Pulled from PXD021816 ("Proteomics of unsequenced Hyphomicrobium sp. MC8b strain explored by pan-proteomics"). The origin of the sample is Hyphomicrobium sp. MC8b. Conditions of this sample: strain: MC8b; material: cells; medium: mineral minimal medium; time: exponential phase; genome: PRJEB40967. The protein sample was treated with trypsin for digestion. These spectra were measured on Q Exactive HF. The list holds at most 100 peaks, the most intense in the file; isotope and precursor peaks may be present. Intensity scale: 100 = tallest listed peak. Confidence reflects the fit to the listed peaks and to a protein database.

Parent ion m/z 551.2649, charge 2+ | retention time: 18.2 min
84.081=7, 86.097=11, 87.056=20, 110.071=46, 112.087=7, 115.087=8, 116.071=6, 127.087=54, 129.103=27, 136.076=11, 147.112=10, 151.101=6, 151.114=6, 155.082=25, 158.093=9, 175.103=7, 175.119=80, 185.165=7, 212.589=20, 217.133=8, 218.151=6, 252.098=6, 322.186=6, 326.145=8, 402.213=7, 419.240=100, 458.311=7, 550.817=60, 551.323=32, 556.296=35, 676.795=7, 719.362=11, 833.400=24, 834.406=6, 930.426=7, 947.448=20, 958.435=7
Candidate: GPNNYHPFR (99%)
Precursor mass error: +0.1 ppm
Explained intensity: 67%
Bond coverage: 7 of 8
Protein: Penicillin-binding protein 1A (HYPDE_27708, N0B9L1)
Protein positions: 233-241
Order not shown by the fragments: G1-P2
Fragment annotation: 419.24 (y3), 175.12 (y1), 127.09 (a2), 110.07 (imm H), 556.30 (y4), 155.08 (b2), 833.40 (y6), 87.06 (imm N), 947.45 (y7), 136.08 (imm Y), 719.36 (y5), 158.09 (y1-NH3), 326.15 (internal PNN), 930.43 (y7-NH3), 112.09 (imm R-NH3), 402.21 (y3-NH3), 322.19 (y2), 834.41 (y6 iso1), 252.10 (b3-NH3)